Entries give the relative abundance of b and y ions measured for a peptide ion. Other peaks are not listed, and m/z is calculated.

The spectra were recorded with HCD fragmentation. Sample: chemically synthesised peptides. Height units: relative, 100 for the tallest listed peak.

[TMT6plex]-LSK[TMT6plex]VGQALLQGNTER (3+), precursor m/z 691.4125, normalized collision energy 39
175.119;100 (y1)
304.162;10 (y2)
343.254;42 (b1)
394.276;37 (b3++)
405.209;9 (y3)
443.810;23 (b4++)
472.321;24 (b5++)
519.252;5 (y4)
536.350;81 (b6++)
571.869;96 (b7++)
576.274;29 (y5)
628.411;66 (b8++)
684.953;25 (b9++)
704.332;24 (y6)
748.982;12 (b10++)
777.493;5 (b11++)
787.544;6 (b3)
817.416;25 (y7)
821.976;2 (y13++)
834.514;5 (b12++)
865.492;12 (y14++)
930.500;13 (y8)
949.559;11 (b14++)
1001.537;12 (y9)
1071.693;4 (b6)
1129.596;4 (y10)
1142.730;2 (b7)
1186.617;18 (y11)
1255.814;3 (b8)
1285.686;6 (y12)

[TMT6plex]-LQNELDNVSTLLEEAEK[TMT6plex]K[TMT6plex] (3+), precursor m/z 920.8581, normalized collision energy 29
343.254;57 (b1)
367.270;71 (y2++)
376.276;57 (y1)
467.310;57 (y4++)
471.313;29 (b2)
531.832;43 (y5++)
585.356;14 (b3)
596.353;29 (y6++)
652.895;29 (y7++)
709.437;14 (y8++)
714.398;57 (b4)
733.534;29 (y2)
759.961;29 (y9++)
803.477;43 (y10++)
827.482;29 (b5)
853.011;14 (y11++)
862.576;43 (y3)
910.032;86 (y12++)
933.613;43 (y4)
942.509;100 (b6)
967.546;29 (y13++)
1024.088;29 (y14++)
1056.552;71 (b7)
1062.656;57 (y5)
1088.609;14 (y15++)
1145.631;29 (y16++)
1155.621;43 (b8)
1191.698;86 (y6)
1193.149;43 (b17++)
1209.660;43 (y17++)
1242.653;14 (b9)
1304.783;71 (y7)
1343.700;14 (b10)
1417.867;14 (y8)
1456.785;14 (b11)
1605.946;29 (y10)

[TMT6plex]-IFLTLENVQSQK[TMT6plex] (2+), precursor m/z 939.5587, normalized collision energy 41
343.254;100 (b1)
376.276;45 (y1)
490.323;90 (b2)
504.334;22 (y2)
591.366;42 (y3)
603.407;49 (b3)
704.454;45 (b4)
719.425;25 (y4)
817.539;14 (b5)
818.493;11 (y5)
932.536;11 (y6)
946.581;21 (b6)
1060.624;18 (b7)
1159.692;5 (b8)
1174.663;5 (y8)
1275.711;6 (y9)
1287.751;2 (b9)
1388.795;2 (y10)
1535.863;2 (y11)

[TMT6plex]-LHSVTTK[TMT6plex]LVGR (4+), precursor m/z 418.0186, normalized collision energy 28
175.119;2 (y1)
232.140;2 (y2)
240.660;25 (b2++)
284.176;28 (b3++)
331.209;3 (y3)
333.710;5 (b4++)
343.254;12 (b1)
384.234;2 (b5++)
401.279;9 (y5++)
409.260;10 (b7+++)
442.940;1 (y10+++)
444.293;6 (y4)
446.955;2 (b8+++)
451.803;23 (y6++)
480.313;19 (b2)
498.985;1 (b10+++)
502.327;100 (y7++)
551.861;19 (y8++)
567.345;7 (b3)
595.377;16 (y9++)

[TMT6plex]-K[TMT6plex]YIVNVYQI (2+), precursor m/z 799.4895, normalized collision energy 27
260.160;10 (y2)
423.224;8 (y3)
481.826;8 (b4++)
538.847;22 (b5++)
587.428;3 (b1)
588.381;57 (b6++)
636.335;1 (y5)
669.913;66 (b7++)
733.942;100 (b8++)
750.491;1 (b2)
863.576;4 (b3)
962.644;6 (b4)
1076.687;5 (b5)
1175.755;12 (b6)
1338.819;10 (b7)

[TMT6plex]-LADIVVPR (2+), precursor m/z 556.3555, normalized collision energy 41
175.119;22 (y1)
272.172;39 (y2)
343.254;19 (b1)
371.240;9 (y3)
414.291;10 (b2)
470.309;8 (y4)
529.318;100 (b3)
583.393;72 (y5)
642.402;77 (b4)
698.420;7 (y6)
741.471;56 (b5)
769.457;17 (y7)
840.539;12 (b6)

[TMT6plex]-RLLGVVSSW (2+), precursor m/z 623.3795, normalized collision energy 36
205.097;100 (y1)
292.129;79 (y2)
335.234;21 (b4++)
379.161;9 (y3)
384.768;45 (b5++)
386.271;15 (b1)
434.303;54 (b6++)
477.819;67 (b7++)
499.355;7 (b2)
521.335;38 (b8++)
612.439;8 (b3)
669.461;26 (b4)
768.529;89 (b5)
867.598;50 (b6)
954.630;32 (b7)
1041.662;22 (b8)